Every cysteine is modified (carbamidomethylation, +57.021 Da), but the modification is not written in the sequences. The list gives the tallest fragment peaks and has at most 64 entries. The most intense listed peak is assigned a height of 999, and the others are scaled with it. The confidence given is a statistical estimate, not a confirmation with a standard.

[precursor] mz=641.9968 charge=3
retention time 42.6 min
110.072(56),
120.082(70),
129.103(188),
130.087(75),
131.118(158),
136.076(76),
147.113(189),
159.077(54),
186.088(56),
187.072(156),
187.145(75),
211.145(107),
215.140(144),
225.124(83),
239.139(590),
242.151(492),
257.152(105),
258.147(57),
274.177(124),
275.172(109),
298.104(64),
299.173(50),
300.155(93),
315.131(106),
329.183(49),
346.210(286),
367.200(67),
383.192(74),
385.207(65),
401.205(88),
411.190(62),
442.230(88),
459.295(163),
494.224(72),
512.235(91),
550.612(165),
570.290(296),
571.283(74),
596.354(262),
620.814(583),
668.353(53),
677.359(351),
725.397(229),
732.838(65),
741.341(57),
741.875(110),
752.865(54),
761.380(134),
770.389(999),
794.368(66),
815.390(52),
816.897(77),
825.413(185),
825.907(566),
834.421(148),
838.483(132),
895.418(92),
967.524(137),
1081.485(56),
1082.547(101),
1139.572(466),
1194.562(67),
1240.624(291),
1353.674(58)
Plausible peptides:
1. (ac)-TLQGELTGDELEHIAQK, probability 99%
Mods: acetylation on the N-terminus | Elemental formula: C82H134N22O31 | Monoisotopic mass: 1922.9585 Da | Mass error: +5.2 ppm | Share of listed intensity explained: 83% | Backbone bonds with an ion: 15 of 16 | Observed mass: 1922.969 Da | Residues the ladder does not order: T1-L2
Fragment ions:
- 147.113: y1
- 275.172: y2
- 346.210: y3
- 459.295: y4
- 596.354: y5
- 725.397: y6
- 838.483: y7
- 967.524: y8
- 1082.547: y9
- 1139.572: y10
- 570.290: y10(2+)
- 1240.624: y11
- 620.814: y11(2+)
- 677.359: y12(2+)
- 741.875: y13(2+)
- 770.389: y14(2+)
- 834.421: y15(2+)
- 257.152: b2
- 385.207: b3
- 442.230: b4
- 825.413: b15(2+)
- 129.103: y1-H2O
- 130.087: y1-NH3
- 258.147: y2-NH3
- 329.183: y3-NH3
- 668.353: y12-H2O(2+)
- 761.380: y14-H2O(2+)
- 825.907: y15-NH3(2+)
- 239.139: b2-H2O
- 367.200: b3-H2O
- 816.897: b15-NH3(2+)
- 159.077: int TG
- 186.088: int QG
- 187.072: int GE
- 187.145: int LT-CO
- 215.140: int LT
- 242.151: int LQ
- 299.173: int LQG
- 300.155: int GEL
- 315.131: int QGE
- 401.205: int GELT
- 110.072: imm(H)

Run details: Sample from Homo sapiens. Precursors were fragmented using HCD.